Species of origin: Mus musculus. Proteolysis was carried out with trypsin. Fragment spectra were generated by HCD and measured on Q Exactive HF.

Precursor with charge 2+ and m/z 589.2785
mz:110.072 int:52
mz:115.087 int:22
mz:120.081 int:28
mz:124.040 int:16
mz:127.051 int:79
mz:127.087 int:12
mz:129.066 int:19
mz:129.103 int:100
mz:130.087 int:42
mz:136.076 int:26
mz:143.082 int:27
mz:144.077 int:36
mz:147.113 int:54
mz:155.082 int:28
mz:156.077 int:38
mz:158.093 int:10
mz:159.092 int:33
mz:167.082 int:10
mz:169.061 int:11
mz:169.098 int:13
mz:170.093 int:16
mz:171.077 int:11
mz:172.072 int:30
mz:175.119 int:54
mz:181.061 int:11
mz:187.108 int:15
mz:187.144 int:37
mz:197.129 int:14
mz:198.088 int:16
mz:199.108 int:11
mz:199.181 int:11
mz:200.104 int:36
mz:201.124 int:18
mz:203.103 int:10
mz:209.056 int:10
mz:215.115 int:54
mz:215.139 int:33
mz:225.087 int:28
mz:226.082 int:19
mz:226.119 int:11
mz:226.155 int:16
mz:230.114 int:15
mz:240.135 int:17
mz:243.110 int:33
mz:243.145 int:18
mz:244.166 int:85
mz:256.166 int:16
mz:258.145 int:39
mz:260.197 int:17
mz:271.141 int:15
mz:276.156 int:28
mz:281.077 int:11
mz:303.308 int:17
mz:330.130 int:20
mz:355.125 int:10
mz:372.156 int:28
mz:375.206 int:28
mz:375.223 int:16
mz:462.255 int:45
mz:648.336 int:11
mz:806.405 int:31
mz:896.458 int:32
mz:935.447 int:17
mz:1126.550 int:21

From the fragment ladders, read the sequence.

The uncharged mass of the precursor at m/z 589.2785 (2+) is 1176.542 Da.

Series: y; read from: C-terminus; start: water plus a proton (19.018):
y1 147.113: +128.095 = K
y2 276.156: +129.043 = E
y3 375.223: +99.067 = V
y4 462.255: +87.032 = S
y5 648.336: +186.081 = W
y7 806.405: +158.069 = a gap consistent with A + S, or G + T
y8 935.447: +129.042 = E
What is left from the last y ion to MH+: 242.10 = a gap consistent with N + Q

The b series goes from the N-terminus, and its starting value is a proton (1.007):
b1 172.072: +171.065 = N with the terminal +57.02
b2 243.110: +71.038 = A
b3 372.156: +129.046 = E

What the steps support is [+57.0215]-NAE<158.069>WSVEK; they leave the rest open.

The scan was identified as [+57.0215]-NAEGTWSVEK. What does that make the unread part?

Gap 158.069 -> GT (158.069)
Peptide mass: 1176.541 Da (calculated).

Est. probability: 0.85
Labelled peaks: {"y1 +K": 147.113, "y2 +E": 276.156, "y3 +V": 375.223, "y4 +S": 462.255, "y5 +W": 648.336, "y7 +GT": 806.405, "y8 +E": 935.447, "b1 +[+57.0215]-N": 172.072, "b2 +A": 243.110, "b3 +E": 372.156, "y1-H2O": 129.103, "y1-NH3": 130.087, "y2-H2O": 258.145, "b2-NH3": 226.082, "b3-NH3": 355.125, "a1": 144.077, "a2": 215.115, "imm. W": 159.092}